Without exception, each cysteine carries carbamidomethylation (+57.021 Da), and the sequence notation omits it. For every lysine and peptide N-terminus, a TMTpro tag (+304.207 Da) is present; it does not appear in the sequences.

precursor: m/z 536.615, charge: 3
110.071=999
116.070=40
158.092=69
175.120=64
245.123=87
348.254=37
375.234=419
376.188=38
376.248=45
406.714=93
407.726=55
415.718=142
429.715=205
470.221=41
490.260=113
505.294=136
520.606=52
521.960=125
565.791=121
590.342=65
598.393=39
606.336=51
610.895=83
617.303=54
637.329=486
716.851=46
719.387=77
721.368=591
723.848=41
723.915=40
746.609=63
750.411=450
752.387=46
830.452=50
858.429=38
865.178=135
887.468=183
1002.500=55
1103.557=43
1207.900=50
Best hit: AETDHLFDLSR
Reliability: 0.99
Matched intensity: 75%
Bonds covered: 9 of 10
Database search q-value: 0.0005
Protein: DNA methyltransferase 1-associated protein 1 (DMAP1, Q9NPF5)
Position in protein: 155-165
Taxon: Homo sapiens
Observed mass: 1606.823 Da
Fragment assignments: {"H immonium": 110.07, "y1-17": 158.09, "y1": 175.12, "y2-17": 245.12, "a1": 348.25, "y3": 375.23, "LFD internal": 376.19, "b1": 376.25, "b5^2": 429.72, "y4": 490.26, "b2": 505.29, "b3": 606.34, "b8^2": 617.30, "y5": 637.33, "b4": 721.37, "y6": 750.41, "b5": 858.43, "y7": 887.47, "y8": 1002.50, "y9": 1103.56}

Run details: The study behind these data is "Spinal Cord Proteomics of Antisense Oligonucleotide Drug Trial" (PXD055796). The sample was obtained from Homo sapiens. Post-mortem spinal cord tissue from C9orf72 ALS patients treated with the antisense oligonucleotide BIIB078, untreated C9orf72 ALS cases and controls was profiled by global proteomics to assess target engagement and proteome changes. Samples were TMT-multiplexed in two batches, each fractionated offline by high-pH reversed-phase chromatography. Enzyme: trypsin. Instrument = Orbitrap Astral; fragmentation = HCD.